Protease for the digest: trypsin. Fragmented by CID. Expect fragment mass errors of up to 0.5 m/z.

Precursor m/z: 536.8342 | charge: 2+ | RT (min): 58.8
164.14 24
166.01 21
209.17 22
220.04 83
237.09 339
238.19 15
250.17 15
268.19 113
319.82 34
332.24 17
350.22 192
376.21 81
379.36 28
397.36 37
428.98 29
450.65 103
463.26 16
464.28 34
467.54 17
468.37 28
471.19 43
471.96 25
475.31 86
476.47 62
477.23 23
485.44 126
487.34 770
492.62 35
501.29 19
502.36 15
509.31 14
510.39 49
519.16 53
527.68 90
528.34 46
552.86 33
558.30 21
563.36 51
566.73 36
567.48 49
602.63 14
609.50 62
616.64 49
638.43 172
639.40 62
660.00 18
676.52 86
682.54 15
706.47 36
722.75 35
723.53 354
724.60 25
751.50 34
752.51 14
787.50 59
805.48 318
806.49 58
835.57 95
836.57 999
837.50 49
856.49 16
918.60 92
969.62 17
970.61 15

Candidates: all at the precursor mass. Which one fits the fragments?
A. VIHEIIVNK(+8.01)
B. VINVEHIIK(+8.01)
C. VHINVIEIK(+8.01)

Pick C, VHINVIEIK(+8.01). Matched b and y ion counts: 4 for A, 4 for B and 14 for C.

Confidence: firm, 99%
Ion assignments: 268.19 [y2], 397.36 [y3], 510.39 [y4], 609.50 [y5], 723.53 [y6], 836.57 [y7], 487.34 [y8++], 237.09 [b2], 350.22 [b3], 464.28 [b4], 563.36 [b5], 676.52 [b6], 805.48 [b7], 918.60 [b8], 379.36 [y3-H2O], 706.47 [y6-NH3], 332.24 [b3-H2O], 787.50 [b7-H2O], 209.17 [a2], 527.68 [parent-H2O++], 724.60 [y6 isotope], 806.49 [b7 isotope], 837.50 [y7 isotope]